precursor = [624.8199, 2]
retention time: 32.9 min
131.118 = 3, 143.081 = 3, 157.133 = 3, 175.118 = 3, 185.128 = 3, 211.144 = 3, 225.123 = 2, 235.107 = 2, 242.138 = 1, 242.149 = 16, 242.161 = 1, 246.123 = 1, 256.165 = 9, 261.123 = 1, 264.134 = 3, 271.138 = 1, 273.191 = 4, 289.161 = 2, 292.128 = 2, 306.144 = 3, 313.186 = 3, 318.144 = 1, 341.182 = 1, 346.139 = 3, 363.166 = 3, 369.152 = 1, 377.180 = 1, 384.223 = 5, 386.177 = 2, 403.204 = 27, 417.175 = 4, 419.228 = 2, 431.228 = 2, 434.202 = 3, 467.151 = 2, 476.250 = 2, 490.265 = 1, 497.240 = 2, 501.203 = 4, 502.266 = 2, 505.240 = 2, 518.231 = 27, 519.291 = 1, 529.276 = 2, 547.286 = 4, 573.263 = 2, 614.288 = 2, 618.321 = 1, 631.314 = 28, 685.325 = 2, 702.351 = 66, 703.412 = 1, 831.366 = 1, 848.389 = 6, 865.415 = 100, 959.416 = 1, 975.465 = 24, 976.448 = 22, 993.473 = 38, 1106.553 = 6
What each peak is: 143.081 = b2; 157.133 = internal AI-CO; 175.118 = y1; 185.128 = internal AI; 235.107 = internal YA; 242.149 = internal IQ; 256.165 = b3; 264.134 = internal QY-CO; 289.161 = y2; 292.128 = internal QY; 313.186 = internal AIQ; 363.166 = internal QYA; 384.223 = b4; 386.177 = y3-NH3; 403.204 = y3; 476.250 = internal AIQY; 497.240 = y8++; 501.203 = y4-NH3; 518.231 = y4; 519.291 = a5; 529.276 = b5-H2O; 547.286 = b5; 614.288 = y5-NH3; 618.321 = b6; 631.314 = y5; 685.325 = y6-NH3; 702.351 = y6; 848.389 = y7-NH3; 865.415 = y7; 975.465 = y8-H2O; 976.448 = y8-NH3; 993.473 = y8; 1106.553 = y9
ID: AAIQYAIDNNR
Conf.: 99%
Other possibilities: none
Modified residues: none
Molecular formula: C53H85N17O18
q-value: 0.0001
Protein match: Isocitrate dehydrogenase [NADP] (icd, P65099)
Location: 202-212
Precursor neutral mass: 1247.625 Da
Residues the ladder does not order: none

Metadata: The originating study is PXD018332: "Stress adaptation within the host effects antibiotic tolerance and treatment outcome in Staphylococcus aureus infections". The sample was taken from Staphylococcus aureus. Conditions of this sample: extract: insoluble protein fraction, trypsin digest. The protein sample was treated with trypsin for digestion. What were the spectra measured on? Q Exactive.